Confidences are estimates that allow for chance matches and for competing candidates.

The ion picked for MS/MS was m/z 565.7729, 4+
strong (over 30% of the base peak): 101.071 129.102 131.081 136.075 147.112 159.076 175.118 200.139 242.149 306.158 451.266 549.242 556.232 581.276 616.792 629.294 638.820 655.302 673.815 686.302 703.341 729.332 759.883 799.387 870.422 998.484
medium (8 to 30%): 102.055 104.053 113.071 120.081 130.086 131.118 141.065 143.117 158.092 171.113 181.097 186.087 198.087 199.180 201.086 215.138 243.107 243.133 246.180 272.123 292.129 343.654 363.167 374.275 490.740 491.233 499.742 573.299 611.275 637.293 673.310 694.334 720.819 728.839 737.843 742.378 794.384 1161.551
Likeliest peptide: GTGSAEAVLQNAYQAIHNEMR (99%)
Formula: C94H150N30O33S
Calculated mass: 2259.0702 Da
Error: -3.4 ppm
Protein's organism: Homo sapiens
Neutral mass: 2259.062 Da
Fragment assignments: 175.12 (y1), 306.16 (y2), 549.24 (y4), 686.30 (y5), 343.65 (y5 2+), 799.39 (y6), 870.42 (y7), 998.48 (y8), 499.74 (y8 2+), 1161.55 (y9), 581.28 (y9 2+), 616.79 (y10 2+), 673.82 (y11 2+), 737.84 (y12 2+), 794.38 (y13 2+), 159.08 (b2), 673.31 (b8), 158.09 (y1-NH3), 490.74 (y8-H2O 2+), 491.23 (y8-NH3 2+), 728.84 (y12-H2O 2+), 729.33 (y12-NH3 2+), 141.07 (b2-H2O), 198.09 (b3-H2O), 556.23 (b7-H2O), 655.30 (b8-H2O), 131.08 (a2), 143.12 (internal AV-CO), 171.11 (internal AV), 186.09 (internal NA), 201.09 (internal AE), 242.15 (internal LQ), 243.11 (internal QN), 272.12 (internal AEA), 292.13 (internal YQ), 363.17 (internal AYQ), 101.07 (Imm-Q), 102.06 (Imm-E), 104.05 (Imm-M), 136.08 (Imm-Y)

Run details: Material from Homo sapiens was analysed. Experimental condition: material: ejaculated spermatozoa. Digested with trypsin. Precursor fragmentation: HCD.